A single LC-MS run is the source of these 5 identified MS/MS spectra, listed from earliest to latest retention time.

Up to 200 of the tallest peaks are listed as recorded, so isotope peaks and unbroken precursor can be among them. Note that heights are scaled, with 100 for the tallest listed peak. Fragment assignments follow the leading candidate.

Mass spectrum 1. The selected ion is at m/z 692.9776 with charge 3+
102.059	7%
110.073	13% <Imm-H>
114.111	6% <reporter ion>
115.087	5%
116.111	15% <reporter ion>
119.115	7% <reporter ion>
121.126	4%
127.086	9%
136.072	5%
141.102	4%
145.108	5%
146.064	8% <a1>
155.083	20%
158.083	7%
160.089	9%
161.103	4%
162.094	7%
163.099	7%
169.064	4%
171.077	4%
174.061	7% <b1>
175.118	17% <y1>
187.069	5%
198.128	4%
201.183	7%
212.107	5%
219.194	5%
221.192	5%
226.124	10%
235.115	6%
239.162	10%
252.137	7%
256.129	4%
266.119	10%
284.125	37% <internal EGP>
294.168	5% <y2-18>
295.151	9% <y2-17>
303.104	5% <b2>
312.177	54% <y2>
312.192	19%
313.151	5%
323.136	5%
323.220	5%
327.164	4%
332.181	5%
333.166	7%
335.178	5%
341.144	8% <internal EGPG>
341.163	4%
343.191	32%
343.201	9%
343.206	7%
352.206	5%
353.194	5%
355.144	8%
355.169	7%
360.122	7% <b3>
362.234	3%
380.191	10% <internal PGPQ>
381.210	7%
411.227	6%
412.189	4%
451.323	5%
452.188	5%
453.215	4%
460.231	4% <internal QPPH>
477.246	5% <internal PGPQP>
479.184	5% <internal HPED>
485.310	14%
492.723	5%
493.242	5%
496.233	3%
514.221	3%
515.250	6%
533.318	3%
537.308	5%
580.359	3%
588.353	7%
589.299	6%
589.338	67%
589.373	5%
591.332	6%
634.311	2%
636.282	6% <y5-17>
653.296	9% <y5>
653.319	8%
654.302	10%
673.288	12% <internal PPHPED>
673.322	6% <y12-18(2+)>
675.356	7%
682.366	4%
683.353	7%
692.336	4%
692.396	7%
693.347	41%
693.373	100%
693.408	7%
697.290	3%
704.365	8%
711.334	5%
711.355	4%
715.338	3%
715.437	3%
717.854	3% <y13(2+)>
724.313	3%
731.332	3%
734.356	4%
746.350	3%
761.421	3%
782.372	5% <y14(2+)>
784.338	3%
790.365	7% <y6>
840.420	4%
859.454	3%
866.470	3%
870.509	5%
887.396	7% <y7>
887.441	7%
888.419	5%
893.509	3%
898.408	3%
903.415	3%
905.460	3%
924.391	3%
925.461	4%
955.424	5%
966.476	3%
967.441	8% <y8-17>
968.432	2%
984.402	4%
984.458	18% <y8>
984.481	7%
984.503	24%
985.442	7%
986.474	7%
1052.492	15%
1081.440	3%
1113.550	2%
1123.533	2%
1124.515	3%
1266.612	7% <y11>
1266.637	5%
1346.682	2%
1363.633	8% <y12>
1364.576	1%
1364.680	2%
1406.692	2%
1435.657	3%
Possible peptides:
* (ac)-MEGPGEAPGPQPPHPEDHR - 0.99
Formula: C88H129N27O30S
Error: -0.5 ppm
Bond coverage: 13 of 18
Protein: tRNA (adenine(58)-N(1))-methyltransferase non-catalytic subunit TRM6 (TRMT6, A0ABI7X816)
Species: Felis catus

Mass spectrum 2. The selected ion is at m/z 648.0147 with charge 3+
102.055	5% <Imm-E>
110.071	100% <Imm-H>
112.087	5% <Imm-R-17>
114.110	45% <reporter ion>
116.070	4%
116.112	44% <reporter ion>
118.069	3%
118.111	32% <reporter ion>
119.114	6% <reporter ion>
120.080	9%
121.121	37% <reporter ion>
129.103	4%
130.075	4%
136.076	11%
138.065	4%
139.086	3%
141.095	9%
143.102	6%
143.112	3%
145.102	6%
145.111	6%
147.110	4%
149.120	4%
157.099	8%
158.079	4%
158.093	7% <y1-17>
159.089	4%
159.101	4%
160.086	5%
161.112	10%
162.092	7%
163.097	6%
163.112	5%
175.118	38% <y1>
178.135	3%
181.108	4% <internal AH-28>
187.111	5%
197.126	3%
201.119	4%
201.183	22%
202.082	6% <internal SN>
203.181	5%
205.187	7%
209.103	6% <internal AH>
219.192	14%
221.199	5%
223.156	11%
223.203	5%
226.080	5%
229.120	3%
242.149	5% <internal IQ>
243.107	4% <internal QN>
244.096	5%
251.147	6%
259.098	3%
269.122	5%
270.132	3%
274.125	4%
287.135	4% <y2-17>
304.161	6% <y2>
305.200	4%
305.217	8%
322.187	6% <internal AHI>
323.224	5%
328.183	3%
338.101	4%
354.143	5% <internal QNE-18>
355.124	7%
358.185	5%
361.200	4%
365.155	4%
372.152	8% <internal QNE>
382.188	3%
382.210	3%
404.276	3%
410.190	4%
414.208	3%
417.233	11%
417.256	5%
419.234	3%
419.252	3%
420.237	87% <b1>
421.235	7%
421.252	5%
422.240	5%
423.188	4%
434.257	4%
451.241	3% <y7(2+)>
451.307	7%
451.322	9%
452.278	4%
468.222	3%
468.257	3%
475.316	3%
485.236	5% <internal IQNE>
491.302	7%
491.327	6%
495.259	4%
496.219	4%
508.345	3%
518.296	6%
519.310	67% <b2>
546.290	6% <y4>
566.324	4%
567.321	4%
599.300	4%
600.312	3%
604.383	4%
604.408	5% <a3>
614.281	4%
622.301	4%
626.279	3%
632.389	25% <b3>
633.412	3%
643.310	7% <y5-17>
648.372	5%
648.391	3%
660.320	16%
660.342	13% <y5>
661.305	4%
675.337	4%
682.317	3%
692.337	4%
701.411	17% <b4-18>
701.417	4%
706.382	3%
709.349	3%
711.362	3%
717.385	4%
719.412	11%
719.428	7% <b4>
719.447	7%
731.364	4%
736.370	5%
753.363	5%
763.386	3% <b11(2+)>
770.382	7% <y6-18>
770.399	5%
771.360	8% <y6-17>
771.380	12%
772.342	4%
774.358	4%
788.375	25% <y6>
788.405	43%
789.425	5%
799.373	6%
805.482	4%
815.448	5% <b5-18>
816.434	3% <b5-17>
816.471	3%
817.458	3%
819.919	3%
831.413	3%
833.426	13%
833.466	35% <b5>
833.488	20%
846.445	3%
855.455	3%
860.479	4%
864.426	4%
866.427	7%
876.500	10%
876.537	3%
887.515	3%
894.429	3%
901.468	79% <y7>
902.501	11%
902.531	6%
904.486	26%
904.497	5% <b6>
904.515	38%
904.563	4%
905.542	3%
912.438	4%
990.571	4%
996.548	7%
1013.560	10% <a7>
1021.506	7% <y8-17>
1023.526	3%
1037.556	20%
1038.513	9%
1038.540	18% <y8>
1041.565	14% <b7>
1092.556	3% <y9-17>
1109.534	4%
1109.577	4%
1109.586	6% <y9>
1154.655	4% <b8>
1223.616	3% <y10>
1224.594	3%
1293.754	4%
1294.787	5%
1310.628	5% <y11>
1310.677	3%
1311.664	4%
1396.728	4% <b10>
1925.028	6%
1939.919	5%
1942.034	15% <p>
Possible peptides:
* (itraq8)-DVLSNAHIQNELER - 0.99
Formula: C75[13C]7H136N25[15N]O28
Error: +0.0 ppm
Bond coverage: 13 of 13
Protein: DNA-directed RNA polymerase subunit (POLR2A, A0ABI7Y973)
Species: Felis catus

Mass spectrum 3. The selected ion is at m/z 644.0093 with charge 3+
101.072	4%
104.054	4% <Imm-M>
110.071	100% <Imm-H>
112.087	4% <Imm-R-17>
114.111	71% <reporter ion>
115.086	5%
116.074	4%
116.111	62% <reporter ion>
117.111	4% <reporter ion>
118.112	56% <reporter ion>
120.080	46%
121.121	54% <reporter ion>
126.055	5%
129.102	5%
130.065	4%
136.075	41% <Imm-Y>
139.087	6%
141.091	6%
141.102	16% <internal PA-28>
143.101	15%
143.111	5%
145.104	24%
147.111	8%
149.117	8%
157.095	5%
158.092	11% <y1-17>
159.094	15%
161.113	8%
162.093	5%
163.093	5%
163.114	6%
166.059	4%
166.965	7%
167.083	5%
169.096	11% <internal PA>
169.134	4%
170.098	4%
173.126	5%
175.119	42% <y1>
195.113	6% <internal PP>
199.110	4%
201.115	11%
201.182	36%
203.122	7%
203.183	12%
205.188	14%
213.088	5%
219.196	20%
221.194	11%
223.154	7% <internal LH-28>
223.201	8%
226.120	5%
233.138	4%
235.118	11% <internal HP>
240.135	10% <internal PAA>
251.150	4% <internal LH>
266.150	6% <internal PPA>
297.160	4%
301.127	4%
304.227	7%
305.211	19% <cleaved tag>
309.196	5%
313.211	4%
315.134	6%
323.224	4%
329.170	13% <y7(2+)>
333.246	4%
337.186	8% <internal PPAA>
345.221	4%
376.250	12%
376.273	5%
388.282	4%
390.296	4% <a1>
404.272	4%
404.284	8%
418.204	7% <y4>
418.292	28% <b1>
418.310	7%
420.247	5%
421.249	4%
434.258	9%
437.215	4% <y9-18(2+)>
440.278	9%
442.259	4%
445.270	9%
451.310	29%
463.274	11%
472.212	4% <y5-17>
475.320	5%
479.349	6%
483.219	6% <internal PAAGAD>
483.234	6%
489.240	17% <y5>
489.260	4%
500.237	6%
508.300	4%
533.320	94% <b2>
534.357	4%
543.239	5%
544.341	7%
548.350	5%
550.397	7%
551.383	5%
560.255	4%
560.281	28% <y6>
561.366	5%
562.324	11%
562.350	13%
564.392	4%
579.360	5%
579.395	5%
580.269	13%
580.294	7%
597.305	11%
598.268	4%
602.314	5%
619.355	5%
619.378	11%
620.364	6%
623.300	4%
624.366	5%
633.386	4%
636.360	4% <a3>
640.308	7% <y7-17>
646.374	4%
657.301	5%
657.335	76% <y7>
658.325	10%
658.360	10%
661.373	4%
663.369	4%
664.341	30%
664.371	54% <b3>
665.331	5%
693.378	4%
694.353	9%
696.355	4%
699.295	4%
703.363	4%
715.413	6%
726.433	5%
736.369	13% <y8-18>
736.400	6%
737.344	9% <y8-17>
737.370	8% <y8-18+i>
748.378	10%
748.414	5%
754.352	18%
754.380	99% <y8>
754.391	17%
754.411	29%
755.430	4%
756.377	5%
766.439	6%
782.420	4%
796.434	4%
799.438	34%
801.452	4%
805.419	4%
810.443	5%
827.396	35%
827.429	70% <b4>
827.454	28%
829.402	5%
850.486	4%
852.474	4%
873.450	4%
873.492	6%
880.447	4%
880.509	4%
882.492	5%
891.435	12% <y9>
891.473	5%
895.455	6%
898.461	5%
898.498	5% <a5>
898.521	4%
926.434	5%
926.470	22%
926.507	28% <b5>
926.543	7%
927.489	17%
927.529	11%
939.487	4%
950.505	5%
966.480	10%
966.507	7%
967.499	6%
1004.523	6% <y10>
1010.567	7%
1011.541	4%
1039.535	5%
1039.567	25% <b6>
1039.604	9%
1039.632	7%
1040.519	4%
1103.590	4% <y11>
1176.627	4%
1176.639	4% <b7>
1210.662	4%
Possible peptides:
* (itraq8)-LDMYVLHPPAAGADR - 0.99
Formula: C79[13C]7H136N23[15N]O24S
Error: -1.3 ppm
Bond coverage: 12 of 14
Protein: Microtubule associated protein 1S (MAP1S, A0ABI8ASN9)
Species: Felis catus

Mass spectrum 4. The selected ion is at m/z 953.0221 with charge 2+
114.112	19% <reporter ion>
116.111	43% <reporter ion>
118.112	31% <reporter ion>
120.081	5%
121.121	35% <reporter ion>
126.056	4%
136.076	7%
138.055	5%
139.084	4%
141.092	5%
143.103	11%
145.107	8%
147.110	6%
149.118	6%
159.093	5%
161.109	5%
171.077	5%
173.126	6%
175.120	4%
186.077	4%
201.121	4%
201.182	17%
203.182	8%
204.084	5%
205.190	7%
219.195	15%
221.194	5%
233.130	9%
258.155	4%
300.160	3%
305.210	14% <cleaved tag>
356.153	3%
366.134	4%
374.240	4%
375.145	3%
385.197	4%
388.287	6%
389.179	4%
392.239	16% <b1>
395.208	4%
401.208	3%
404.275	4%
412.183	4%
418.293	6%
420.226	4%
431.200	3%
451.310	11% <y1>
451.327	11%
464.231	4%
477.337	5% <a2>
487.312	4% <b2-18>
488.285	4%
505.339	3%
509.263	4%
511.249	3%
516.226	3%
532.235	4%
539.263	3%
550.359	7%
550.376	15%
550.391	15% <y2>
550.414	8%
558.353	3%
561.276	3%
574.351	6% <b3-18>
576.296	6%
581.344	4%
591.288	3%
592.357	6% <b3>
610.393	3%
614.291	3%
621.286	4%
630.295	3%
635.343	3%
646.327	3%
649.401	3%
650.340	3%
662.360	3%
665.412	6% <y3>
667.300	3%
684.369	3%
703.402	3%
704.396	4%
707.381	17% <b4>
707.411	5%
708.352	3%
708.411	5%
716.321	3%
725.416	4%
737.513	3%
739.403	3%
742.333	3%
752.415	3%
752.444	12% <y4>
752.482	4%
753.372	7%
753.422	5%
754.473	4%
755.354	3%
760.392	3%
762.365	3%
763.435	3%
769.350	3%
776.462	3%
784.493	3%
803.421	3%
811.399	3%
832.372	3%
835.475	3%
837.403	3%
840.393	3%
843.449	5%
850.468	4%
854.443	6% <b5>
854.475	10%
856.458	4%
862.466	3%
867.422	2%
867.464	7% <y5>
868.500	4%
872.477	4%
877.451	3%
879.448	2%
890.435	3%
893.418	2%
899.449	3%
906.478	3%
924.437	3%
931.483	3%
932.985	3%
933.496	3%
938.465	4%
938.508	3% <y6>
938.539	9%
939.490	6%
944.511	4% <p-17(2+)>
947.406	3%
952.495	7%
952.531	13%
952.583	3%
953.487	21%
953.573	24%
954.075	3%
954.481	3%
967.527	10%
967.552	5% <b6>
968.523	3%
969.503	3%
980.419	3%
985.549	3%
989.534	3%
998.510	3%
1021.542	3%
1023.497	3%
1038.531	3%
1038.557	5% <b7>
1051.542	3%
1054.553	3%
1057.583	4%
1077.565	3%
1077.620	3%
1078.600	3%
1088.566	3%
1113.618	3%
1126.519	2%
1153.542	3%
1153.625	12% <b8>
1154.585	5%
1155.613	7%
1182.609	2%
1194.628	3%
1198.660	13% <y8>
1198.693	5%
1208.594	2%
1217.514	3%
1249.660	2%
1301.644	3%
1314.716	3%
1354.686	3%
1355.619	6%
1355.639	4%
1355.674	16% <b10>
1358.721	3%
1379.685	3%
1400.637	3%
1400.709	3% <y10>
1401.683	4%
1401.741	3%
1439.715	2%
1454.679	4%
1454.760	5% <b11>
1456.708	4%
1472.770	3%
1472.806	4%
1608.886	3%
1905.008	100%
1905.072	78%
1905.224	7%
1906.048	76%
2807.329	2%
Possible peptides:
* (itraq8)-SLSDFLADSDVK(itraq8) - 0.99
Formula: C70[13C]14H137N19[15N]2O28
Error: -2.9 ppm
Bond coverage: 11 of 11

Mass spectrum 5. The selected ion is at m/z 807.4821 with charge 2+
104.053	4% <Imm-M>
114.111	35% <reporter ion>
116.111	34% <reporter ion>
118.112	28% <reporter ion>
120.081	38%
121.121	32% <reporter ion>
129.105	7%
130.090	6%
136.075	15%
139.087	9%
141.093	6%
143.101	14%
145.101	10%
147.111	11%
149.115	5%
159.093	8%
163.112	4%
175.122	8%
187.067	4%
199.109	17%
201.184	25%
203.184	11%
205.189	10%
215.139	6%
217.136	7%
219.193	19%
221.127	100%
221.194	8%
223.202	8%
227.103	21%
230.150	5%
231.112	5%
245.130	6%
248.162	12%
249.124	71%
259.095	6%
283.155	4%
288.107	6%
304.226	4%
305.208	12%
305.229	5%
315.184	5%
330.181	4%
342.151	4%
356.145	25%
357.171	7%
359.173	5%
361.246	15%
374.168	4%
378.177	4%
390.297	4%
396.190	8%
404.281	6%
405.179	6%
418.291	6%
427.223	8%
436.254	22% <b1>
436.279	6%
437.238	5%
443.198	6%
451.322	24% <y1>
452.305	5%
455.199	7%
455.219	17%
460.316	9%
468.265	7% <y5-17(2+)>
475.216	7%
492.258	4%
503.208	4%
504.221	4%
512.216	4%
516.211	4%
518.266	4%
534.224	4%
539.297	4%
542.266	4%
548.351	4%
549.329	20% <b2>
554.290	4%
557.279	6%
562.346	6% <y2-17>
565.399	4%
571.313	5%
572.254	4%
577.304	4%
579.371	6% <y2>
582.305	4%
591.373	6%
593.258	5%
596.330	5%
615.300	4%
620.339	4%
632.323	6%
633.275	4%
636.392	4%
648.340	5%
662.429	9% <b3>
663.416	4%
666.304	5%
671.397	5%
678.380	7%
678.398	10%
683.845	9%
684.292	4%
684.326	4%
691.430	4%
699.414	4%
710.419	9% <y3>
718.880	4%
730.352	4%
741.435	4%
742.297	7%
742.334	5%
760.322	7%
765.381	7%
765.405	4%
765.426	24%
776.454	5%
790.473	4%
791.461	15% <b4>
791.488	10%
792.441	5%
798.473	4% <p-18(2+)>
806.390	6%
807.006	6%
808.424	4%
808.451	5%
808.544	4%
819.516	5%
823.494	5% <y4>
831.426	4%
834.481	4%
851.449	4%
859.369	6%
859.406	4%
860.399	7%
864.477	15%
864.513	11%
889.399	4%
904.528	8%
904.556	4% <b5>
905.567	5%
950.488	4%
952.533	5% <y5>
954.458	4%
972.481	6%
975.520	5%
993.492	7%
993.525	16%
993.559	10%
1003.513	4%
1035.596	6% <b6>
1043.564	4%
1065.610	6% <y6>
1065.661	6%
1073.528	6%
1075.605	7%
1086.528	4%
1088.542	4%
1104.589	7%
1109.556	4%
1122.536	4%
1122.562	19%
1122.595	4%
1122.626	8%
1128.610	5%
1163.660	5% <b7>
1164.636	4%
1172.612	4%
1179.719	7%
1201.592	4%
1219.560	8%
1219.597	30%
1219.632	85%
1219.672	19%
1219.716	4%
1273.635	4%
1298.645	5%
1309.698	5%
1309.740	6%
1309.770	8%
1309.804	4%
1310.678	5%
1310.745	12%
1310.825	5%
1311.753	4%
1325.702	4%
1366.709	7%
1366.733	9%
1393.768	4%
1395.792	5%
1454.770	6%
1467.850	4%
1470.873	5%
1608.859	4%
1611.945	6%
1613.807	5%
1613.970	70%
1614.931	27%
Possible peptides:
* (itraq8)-MILEIMQK(itraq8) - 0.90
Formula: C58[13C]14H128N16[15N]2O18S2
Error: -0.6 ppm
Bond coverage: 7 of 7
Protein: RRM domain-containing protein (IGF2BP2, A0ABI8A2J3)
Species: Felis catus

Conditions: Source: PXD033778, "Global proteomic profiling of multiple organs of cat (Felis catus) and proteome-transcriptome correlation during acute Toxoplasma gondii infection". Taxon: Felis catus. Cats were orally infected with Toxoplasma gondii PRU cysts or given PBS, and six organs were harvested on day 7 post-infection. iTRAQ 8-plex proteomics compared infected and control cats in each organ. Sample details: time: 7 days post-infection. Proteolysis was carried out with trypsin. Recorded on TripleTOF 5600.